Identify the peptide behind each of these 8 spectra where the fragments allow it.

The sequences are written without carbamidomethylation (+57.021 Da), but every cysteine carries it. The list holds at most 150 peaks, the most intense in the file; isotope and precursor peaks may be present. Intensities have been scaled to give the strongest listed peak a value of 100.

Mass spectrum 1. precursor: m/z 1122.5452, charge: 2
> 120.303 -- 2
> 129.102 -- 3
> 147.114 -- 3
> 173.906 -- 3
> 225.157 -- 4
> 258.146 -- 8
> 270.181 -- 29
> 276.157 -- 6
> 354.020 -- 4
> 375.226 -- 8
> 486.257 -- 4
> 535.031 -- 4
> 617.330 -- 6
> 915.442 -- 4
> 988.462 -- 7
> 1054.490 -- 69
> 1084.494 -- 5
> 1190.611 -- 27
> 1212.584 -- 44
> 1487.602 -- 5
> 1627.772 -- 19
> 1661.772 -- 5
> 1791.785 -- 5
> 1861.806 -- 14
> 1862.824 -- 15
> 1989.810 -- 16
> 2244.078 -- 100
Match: VGIIGGSGFEDPSLFENQVEK plus a sodium ion in place of a proton (+21.982 Da), site not determined
Conf.: weak
Ions assigned: 147.114 [y1]; 276.157 [y2]; 375.226 [y3]; 617.330 [y5]; 1190.611 [y10]; 270.181 [b3]; 1054.490 [b11]; 1627.772 [b16]; 258.146 [y2-H2O]; 486.257 [y4-NH3]; 129.102 [a2]

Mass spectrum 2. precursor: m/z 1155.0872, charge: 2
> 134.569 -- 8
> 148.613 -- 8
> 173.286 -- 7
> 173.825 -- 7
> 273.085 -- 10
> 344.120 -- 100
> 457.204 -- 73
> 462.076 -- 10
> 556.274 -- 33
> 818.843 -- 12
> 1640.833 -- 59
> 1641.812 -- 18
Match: (+43.01)-DNALVLPILTADSTAYSYNPK
Conf.: very weak
Ions assigned: 1640.833 [y15]; 273.085 [b2]; 344.120 [b3]; 457.204 [b4]; 556.274 [b5]

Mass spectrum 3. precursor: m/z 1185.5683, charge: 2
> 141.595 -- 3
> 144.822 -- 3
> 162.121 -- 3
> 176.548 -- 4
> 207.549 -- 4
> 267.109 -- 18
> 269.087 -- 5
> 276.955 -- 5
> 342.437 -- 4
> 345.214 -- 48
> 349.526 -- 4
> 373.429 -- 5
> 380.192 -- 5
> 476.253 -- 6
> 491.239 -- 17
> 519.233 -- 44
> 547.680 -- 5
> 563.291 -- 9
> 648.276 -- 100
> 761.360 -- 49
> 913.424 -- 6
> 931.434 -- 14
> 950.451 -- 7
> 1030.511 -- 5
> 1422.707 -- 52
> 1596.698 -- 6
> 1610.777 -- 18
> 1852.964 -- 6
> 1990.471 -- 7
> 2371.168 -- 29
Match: GN(-17.03)NLHEISTPAGEEYLVSMPTK
Conf.: very weak
Also possible: GNN(-17.03)LHEISTPAGEEYLVSMPTK - very weak
These differ only in where the modification sits.
Ions assigned (first sequence): 345.214 [y3]; 476.253 [y4]; 563.291 [y5]; 269.087 [b3]; 519.233 [b5]; 648.276 [b6]; 761.360 [b7]; 931.434 [b9-H2O]; 491.239 [a5]; 267.109 [HE internal]; 380.192 [LHE internal]

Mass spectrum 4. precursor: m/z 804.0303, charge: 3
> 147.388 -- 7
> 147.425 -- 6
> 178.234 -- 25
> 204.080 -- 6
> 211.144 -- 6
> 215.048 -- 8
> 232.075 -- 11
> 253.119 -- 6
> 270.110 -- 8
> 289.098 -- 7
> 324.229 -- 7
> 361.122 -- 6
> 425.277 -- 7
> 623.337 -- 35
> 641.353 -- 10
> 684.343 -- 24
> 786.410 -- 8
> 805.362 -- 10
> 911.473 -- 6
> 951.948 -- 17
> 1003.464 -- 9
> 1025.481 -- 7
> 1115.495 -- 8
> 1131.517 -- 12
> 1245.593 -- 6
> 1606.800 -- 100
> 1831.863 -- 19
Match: ACEFAGIQCQIQFGDHREDK at M+1
Conf.: moderate
Also possible: ACEFAGIQCQ(+0.98)IQFGDHREDK - very weak
The 1 Da shift has two readings: isotope or deamidation.
Ions assigned (first sequence): 684.343 [y5]; 1003.464 [y8]; 1131.517 [y9]; 232.075 [b2]; 361.122 [b3]; 204.080 [a2]

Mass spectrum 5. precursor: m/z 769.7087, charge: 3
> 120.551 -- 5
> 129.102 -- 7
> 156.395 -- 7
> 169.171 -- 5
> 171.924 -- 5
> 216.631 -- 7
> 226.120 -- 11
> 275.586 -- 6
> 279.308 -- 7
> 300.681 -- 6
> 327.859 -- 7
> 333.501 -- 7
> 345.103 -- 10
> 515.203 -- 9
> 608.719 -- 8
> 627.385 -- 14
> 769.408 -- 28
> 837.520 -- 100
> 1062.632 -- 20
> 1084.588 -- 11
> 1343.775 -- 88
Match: DDNMANTSNPPSPQPLPELLR at M+1
Conf.: strong
Calculated monoisotopic mass: 2305.1009 Da
Ions assigned: 627.385 [y5]; 837.520 [y7]; 1062.632 [y9]; 1343.775 [y12]; 345.103 [b3]; 226.120 [PQ internal]

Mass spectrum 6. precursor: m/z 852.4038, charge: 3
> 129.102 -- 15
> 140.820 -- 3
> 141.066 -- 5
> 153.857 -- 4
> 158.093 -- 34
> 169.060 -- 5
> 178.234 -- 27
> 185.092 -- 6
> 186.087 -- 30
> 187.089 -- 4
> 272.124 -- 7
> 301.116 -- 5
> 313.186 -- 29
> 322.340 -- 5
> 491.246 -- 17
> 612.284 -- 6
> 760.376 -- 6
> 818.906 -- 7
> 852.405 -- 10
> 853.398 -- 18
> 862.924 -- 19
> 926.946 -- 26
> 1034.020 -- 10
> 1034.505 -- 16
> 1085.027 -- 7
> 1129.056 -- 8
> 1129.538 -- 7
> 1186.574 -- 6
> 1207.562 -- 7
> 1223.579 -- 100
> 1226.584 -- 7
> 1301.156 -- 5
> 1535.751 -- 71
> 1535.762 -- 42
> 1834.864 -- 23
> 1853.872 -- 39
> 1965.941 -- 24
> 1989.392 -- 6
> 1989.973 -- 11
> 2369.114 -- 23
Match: NAN(+0.98)STTIESTPSKPQQNQHTNEK
Conf.: strong
Calculated monoisotopic mass: 2554.1896 Da
Ions assigned: 491.246 [y4]; 1223.579 [y10]; 612.284 [y10++]; 1535.751 [y13]; 818.906 [y14++]; 926.946 [y16++]; 1965.941 [y17]; 1034.020 [y18++]; 186.087 [b2]; 301.116 [b3]; 129.102 [y1-H2O]; 1834.864 [y16-H2O]; 169.060 [b2-NH3]; 158.093 [a2]; 852.405 [prec+++]; 185.092 [PS internal]; 313.186 [PSK internal]; 187.089 [b2 isotope]

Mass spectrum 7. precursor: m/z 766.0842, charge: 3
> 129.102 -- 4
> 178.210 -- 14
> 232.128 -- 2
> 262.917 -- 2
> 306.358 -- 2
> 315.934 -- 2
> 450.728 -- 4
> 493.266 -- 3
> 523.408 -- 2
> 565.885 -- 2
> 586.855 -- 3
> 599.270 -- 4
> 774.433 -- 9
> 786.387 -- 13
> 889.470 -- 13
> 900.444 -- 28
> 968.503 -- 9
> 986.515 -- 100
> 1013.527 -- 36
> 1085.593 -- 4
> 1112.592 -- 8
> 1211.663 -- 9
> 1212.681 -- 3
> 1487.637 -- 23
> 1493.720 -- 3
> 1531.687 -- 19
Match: KVEESNVNIVVVPN(+0.98)GSIEQLK
Conf.: strong
Calculated monoisotopic mass: 2295.2322 Da
Ions assigned: 774.433 [y7]; 889.470 [y8]; 986.515 [y9]; 1085.593 [y10]; 786.387 [b7]; 900.444 [b8]; 450.728 [b8++]; 1013.527 [b9]; 1112.592 [b10]; 1211.663 [b11]; 129.102 [y1-H2O]; 968.503 [y9-H2O]; 599.270 [PN(+0.98)GSIE internal]

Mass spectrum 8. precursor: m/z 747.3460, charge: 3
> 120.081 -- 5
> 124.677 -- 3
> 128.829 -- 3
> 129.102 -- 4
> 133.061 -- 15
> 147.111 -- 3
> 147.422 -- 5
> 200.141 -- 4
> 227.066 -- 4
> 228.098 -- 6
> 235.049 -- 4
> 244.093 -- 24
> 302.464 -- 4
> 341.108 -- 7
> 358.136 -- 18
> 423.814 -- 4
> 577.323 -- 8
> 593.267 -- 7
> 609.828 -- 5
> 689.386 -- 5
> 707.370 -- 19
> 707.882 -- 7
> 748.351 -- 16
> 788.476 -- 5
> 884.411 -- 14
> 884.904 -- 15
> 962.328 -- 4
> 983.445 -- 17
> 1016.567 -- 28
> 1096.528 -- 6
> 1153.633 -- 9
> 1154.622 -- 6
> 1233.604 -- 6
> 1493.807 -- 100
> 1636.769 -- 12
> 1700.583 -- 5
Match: DQNLMSSTQHLSAMTSQGSSK at M+2
Conf.: strong
Calculated monoisotopic mass: 2237.0052 Da
Ions assigned: 147.111 [y1]; 983.445 [y10]; 1096.528 [y11]; 1233.604 [y12]; 1636.769 [y16]; 884.411 [y17++]; 244.093 [b2]; 358.136 [b3]; 129.102 [y1-H2O]; 227.066 [b2-NH3]; 341.108 [b3-NH3]

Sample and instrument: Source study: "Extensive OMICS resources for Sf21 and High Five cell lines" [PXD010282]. Organisms in this study: Spodoptera frugiperda and Trichoplusia ni. Enzymatic digestion was performed using trypsin. The peak lists were processed by MaxQuant, which moves fragments of known charge to their 1+ m/z.